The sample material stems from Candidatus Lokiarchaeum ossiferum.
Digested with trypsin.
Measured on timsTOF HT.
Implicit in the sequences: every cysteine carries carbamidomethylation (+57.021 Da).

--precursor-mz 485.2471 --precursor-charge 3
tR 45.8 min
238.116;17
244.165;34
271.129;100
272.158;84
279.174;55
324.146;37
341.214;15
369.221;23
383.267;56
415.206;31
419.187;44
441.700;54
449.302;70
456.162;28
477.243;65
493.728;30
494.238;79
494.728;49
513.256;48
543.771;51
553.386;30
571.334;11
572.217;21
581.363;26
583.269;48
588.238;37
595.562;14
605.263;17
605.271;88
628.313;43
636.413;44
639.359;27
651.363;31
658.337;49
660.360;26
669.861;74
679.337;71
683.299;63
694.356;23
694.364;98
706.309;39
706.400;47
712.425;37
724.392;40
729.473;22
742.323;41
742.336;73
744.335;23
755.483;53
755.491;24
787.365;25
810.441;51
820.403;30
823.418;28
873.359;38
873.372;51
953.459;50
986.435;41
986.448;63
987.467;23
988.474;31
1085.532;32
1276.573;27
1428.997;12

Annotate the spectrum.
419.187 (y3 +DER), 605.271 (y4 +W), 742.323 (y5 +H), 873.372 (y6 +M), 986.448 (y7 +I), 493.728 (y7 2+), 628.313 (y10 2+ +GLV), 581.363 (b6), 588.238 (y4-NH3), 238.116 (b3-H2O)

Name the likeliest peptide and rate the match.
PTGLVIMHWDER
Certainty: 99%

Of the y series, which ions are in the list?
y3, y4, y5, y6, y7 and y10.